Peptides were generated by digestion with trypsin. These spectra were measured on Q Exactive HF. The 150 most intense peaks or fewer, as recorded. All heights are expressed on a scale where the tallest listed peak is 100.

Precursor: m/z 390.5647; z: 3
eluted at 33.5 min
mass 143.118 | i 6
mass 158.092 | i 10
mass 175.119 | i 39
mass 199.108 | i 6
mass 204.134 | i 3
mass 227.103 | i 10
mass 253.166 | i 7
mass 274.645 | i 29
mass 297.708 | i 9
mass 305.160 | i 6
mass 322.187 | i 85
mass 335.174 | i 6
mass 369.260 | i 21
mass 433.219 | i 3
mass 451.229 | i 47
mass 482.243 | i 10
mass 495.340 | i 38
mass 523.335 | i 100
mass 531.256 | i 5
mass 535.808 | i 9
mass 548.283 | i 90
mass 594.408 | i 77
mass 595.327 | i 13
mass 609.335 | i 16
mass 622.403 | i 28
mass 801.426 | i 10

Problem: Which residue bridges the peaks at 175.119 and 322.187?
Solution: Gap of 147.068 observed, consistent with residue mass 147.068 for phenylalanine (F).

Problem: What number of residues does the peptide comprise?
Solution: Residues: 10.

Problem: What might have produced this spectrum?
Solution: VLRPGVPEFR
Chance of being right: 99%

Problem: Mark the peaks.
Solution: y1-NH3 (158.092), y1 (175.119), internal-PE-CO (199.108), internal-PE (227.103), b5-H2O++ (253.166), y4++ (274.645), y2-NH3 (305.160), y2 (322.187), b3 (369.260), y3-H2O (433.219), y3 (451.229), a5 (495.340), b5 (523.335), y4-NH3 (531.256), y9++ (535.808), y4 (548.283), a6 (594.408), b6 (622.403), y7 (801.426)